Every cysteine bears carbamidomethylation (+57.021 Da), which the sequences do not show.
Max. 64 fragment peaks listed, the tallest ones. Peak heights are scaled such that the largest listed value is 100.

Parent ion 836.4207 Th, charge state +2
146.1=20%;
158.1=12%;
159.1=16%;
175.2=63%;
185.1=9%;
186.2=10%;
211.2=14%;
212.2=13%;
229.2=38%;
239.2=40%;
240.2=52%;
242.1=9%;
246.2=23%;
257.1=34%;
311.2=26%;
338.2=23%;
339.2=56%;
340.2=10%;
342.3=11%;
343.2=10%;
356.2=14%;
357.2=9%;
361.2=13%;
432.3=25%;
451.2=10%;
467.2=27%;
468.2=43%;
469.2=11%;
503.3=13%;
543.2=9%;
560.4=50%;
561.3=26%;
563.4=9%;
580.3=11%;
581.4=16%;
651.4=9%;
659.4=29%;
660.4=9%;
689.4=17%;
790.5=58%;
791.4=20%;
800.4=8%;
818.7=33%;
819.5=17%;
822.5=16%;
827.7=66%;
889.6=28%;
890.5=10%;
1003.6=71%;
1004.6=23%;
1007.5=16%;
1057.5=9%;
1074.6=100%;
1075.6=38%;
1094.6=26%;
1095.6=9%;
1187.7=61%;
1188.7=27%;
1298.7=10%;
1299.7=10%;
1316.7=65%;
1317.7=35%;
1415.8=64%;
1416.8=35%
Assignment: QQVELANVTQEAADR
ID confidence: secure, 99%
Modifications: none; Molecular formula: C68H114N22O27; Theoretical neutral mass: 1670.8224 Da; Precursor mass error: +2.7 ppm; Cleavages seen: 12 of 14; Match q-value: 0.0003; Order not fixed by the main ion series: A13-D14
Annotated peaks:
1074.6: y10
1003.6: y9
827.7: parent-H2O^2
1316.7: y12
1415.8: y13
175.2: y1
1187.7: y11
790.5: y7
339.2: b3-NH3
240.2: b2-NH3
468.2: b4-NH3
239.2: b2-H2O
229.2: a2
1075.6: y10 iso1
1317.7: y12 iso1
1416.8: y13 iso1
257.1: b2
889.6: y8
1188.7: y11 iso1
467.2: b4-H2O
561.3: y5
1094.6: b10-NH3
432.3: y4
338.2: b3-H2O
1004.6: y9 iso1
791.4: y7 iso1
689.4: y6
581.4: b5-NH3
356.2: b3
361.2: y3
158.1: y1-NH3
469.2: b4-NH3 iso1
580.3: b5-H2O
890.5: y8 iso1
1299.7: y12-NH3
1298.7: y12-H2O
1057.5: y10-NH3
1095.6: b10-NH3 iso1
651.4: b6-H2O

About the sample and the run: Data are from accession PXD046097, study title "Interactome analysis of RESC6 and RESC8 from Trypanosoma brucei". In terms of species, the sample is from Trypanosoma brucei. Proteolytic enzyme: trypsin. Fragmentation by HCD; spectra measured on Orbitrap Fusion Lumos. Fragment m/z values are accurate only to about 0.5.